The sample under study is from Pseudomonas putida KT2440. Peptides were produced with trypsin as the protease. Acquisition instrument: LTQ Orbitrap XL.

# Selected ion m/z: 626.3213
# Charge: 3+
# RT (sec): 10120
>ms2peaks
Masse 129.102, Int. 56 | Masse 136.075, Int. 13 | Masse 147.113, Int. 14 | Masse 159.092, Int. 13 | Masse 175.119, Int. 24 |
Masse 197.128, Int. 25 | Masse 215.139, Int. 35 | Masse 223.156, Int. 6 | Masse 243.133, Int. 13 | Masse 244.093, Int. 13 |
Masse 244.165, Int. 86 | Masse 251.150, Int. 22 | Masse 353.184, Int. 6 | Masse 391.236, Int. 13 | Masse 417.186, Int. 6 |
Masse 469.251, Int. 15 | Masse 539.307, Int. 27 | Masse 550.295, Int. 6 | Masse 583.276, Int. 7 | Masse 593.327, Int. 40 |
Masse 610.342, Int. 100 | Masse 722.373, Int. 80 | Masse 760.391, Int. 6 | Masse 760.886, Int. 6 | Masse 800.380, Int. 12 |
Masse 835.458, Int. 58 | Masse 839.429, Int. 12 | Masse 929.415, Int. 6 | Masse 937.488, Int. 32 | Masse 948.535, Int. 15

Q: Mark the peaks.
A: 129.102 y1-H2O; 147.113 y1; 215.139 a2; 243.133 b2; 244.165 y2; 353.184 b3-H2O; 391.236 y3; 583.276 b5-H2O; 593.327 y5; 722.373 y6; 800.380 b7; 835.458 y7; 929.415 b8; 948.535 y8

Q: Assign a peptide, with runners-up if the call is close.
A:
  EIQETQAELIETTFPK (confidence 99%)